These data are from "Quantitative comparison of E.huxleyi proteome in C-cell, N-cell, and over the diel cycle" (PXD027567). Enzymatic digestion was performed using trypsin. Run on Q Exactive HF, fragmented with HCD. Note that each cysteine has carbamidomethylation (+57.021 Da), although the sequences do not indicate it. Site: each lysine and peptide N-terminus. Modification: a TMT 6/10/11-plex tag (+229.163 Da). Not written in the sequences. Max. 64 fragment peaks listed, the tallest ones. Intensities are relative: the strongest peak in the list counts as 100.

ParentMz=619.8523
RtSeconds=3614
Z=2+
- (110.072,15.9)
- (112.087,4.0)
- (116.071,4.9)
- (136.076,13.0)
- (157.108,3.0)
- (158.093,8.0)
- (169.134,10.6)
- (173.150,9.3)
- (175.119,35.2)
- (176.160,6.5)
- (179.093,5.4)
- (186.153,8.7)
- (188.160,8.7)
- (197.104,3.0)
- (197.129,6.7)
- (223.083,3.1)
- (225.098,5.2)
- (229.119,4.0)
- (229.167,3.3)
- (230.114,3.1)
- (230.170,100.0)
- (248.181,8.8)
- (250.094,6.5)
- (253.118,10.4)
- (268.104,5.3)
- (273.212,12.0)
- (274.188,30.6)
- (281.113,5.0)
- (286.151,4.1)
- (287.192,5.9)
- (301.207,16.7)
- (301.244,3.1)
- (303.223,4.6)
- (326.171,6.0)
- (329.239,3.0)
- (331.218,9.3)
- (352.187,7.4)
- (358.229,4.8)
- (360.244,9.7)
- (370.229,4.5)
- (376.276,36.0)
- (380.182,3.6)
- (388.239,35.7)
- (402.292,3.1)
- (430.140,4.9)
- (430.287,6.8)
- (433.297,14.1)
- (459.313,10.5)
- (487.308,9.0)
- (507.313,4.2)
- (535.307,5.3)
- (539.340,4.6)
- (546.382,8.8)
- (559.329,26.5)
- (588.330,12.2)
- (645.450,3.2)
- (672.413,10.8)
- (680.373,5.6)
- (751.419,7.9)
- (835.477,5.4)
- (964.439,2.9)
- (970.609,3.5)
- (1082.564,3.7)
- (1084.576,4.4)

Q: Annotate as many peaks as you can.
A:
175.119 → y1+
680.373 → y5+
331.218 → b1+
430.287 → b2+
559.329 → b3+
672.413 → b4+
835.477 → b5+
157.108 → y1-H2O+
158.093 → y1-NH3+
286.151 → y2-NH3+
303.223 → a1+
402.292 → a2+
112.087 → imm(R-NH3)
136.076 → imm(Y)
230.170 → tag ion

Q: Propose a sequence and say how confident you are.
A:
#1 TVEIYTQR (firm)

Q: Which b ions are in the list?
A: b1, b2, b3, b4 and b5.

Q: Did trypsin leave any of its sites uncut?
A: Count: 0.

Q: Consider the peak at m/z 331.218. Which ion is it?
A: The ion b1+ gives the peak at m/z 331.218; it corresponds to the first residue (T), charge 1+.